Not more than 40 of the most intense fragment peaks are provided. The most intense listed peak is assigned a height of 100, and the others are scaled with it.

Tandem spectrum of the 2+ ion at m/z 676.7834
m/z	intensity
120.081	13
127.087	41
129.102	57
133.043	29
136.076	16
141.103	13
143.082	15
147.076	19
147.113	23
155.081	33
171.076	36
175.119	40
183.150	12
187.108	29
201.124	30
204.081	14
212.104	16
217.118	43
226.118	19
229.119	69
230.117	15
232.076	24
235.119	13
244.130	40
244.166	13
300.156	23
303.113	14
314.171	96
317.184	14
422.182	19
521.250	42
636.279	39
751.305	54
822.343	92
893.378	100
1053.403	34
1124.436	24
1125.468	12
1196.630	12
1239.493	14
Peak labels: {"immonium C(cam)": 133.043, "internal AA": 143.082, "y1": 175.119, "internal VS": 187.108, "a2": 201.124, "internal AC[Carbamidomethyl]-CO": 204.081, "b2": 229.119, "internal AC[Carbamidomethyl]": 232.076, "b3": 300.156, "internal AC[Carbamidomethyl]A": 303.113, "y3": 422.182, "y4": 521.250, "y5": 636.279, "y6": 751.305, "y7": 822.343, "y8": 893.378, "y9": 1053.403, "y10": 1124.436}
Sequence: LDAC[Carbamidomethyl]AADDVSC[Carbamidomethyl]R
Probability: 0.99
Runners-up: none
Calculated mass: 1351.5496 Da; Explained intensity: 55%; Backbone bonds with an ion: 9 of 11; Protein: Uncharacterized protein (SEUCBS140593_006972, A0ABP0C9B9); Specificity: one end was not made by the enzyme

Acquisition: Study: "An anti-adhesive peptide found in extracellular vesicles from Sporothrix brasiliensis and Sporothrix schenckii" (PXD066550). The sample is from Sporothrix sp. Digest: trypsin. The spectra come from Orbitrap Exploris 480, and fragmentation was by HCD.